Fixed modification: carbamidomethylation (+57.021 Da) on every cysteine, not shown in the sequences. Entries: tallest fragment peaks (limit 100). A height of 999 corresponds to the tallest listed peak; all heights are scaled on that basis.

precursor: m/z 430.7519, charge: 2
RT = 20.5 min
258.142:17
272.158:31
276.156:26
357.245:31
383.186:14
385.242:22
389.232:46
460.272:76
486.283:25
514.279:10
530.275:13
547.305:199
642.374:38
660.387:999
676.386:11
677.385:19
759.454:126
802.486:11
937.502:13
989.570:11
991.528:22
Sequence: TVLSALEK (confidence 0.99)
Modified residues: none
Elemental formula: C38H69N9O13
Matched intensity: 91%
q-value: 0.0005
Protein: Catalase-peroxidase (katG, A0A9W4U6S2)
Protein's organism: Periconia digitata
Neutral mass: 859.489 Da
Order not fixed by the main ion series: E7-K8
Marked peaks: {"276.156": "y2", "389.232": "y3", "460.272": "y4", "547.305": "y5", "660.387": "y6", "759.454": "y7", "258.142": "y2-H2O", "530.275": "y5-NH3", "642.374": "y6-H2O", "272.158": "int LSA", "385.242": "int LSAL"}

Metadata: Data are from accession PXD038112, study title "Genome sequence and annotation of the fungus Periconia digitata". Sample origin: Periconia digitata. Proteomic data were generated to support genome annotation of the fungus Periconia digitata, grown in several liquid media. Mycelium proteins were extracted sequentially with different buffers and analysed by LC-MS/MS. The sample: strain: Y3 (CNCM I-4278); material: mycelium. Proteolysis: trypsin. Instrument: timsTOF Pro.